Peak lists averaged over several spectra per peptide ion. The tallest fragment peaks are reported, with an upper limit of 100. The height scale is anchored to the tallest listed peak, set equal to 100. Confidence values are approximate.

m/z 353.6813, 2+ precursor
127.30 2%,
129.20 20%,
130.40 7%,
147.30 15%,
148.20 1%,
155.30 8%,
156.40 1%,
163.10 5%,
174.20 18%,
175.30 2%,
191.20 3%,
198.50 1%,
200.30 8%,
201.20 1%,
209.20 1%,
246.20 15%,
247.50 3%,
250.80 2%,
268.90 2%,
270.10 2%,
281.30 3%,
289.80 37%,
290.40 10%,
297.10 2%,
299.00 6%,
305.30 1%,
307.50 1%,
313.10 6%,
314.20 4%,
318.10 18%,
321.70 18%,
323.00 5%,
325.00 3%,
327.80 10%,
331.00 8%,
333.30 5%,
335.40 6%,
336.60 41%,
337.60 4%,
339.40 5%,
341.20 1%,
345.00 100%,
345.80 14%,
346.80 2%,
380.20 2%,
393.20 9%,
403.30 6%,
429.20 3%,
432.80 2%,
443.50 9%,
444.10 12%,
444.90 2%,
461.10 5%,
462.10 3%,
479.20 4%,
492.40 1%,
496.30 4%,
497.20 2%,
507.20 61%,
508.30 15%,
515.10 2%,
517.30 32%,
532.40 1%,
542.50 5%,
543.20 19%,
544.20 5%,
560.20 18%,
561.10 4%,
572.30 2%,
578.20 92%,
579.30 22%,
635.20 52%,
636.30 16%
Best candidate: AGANM[+15.9949]VK
Confidence in the match: very high, 99%
Matched intensity: 65%; Bond coverage: 6 of 6; Protein match: 3-methyl-2-oxobutanoate hydroxymethyltransferase (panB, P31057); Location: 106-112; Protein's organism: Escherichia coli; Residues the ladder does not order: none
Annotated peaks: 147.30 = y1; 246.20 = y2; 393.20 = y3; 507.20 = y4; 578.20 = y5; 289.80 = y5²⁺; 635.20 = y6; 318.10 = y6²⁺; 129.20 = b2; 200.30 = b3; 461.10 = b5; 560.20 = b6; 297.10 = b4-NH3; 444.10 = b5-NH3; 543.20 = b6-NH3; 345.00 = p-H2O²⁺; 508.30 = y4 isotope; 544.20 = b6-NH3 isotope; 561.10 = b6 isotope; 579.30 = y5 isotope; 636.30 = y6 isotope

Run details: This sample is of Escherichia coli origin. Frag. method: CID. Fragment masses are of low resolution, good to about 0.5 m/z.